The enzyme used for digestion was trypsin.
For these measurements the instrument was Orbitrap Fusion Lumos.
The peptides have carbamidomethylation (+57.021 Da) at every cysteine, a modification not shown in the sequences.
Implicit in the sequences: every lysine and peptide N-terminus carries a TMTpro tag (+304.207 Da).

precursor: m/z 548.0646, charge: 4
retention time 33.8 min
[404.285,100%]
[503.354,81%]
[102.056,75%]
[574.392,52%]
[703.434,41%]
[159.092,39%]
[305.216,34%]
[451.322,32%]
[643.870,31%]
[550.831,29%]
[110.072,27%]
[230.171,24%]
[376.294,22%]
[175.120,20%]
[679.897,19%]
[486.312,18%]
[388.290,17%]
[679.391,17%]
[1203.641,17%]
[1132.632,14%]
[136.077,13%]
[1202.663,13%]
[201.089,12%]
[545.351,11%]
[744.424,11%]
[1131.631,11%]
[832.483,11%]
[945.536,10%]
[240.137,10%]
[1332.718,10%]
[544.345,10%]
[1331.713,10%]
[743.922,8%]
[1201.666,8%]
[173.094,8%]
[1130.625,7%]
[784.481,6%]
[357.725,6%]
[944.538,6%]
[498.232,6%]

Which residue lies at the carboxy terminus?
R, that is, arginine.

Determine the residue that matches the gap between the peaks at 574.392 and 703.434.
The residue matching the gap of 129.042 is glutamate (E), residue mass 129.043.

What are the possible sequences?
VVAEEAWENHLKR
Confidence: confident, 99%
Other candidates: none found

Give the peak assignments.
102.056	immonium E
110.072	immonium H
159.092	immonium W
173.094	int. AE-CO
175.120	y1
201.089	int. AE
305.216	whole tag
376.294	a1
404.285	b1
486.312	y5²⁺
503.354	b2
550.831	y6²⁺
574.392	b3
643.870	y7²⁺
679.391	y8²⁺
679.897	y8²⁺ isotope
703.434	b4
832.483	b5

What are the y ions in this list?
y1, y5, y6, y7 and y8.

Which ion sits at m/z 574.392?
Ion: b3. m/z: 574.392. Corresponds to the first 3 residues (VVA), charge 1+.